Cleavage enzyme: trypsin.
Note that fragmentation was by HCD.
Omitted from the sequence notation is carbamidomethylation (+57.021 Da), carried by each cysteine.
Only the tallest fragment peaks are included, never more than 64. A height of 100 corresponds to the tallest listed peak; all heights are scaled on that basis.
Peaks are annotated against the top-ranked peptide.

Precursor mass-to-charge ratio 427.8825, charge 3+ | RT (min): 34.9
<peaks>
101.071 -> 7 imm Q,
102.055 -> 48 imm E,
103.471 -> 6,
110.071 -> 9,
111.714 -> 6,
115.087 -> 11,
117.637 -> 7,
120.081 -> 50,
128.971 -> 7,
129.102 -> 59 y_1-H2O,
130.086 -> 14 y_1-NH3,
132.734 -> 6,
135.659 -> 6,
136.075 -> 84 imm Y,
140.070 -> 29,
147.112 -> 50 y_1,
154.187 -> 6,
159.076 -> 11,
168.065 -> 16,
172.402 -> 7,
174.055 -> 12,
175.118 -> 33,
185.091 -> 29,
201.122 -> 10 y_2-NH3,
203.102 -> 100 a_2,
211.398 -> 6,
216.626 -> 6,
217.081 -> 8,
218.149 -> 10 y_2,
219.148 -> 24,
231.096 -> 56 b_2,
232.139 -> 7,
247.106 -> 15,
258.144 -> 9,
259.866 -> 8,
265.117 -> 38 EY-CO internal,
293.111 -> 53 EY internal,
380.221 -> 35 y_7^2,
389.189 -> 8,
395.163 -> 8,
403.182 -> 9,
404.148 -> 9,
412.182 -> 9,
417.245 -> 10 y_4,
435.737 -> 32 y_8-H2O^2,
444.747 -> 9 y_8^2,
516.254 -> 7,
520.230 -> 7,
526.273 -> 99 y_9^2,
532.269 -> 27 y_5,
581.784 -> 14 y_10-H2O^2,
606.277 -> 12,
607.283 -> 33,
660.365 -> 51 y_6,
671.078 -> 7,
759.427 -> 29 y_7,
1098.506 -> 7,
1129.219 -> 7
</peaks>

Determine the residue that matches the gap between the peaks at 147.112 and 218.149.
A residue mass of 71.037, that of alanine (A), matches the observed gap of 71.037.

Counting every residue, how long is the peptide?
Length: 11 residues.

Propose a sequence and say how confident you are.
TEYEVKDQAAK
How sure: 99%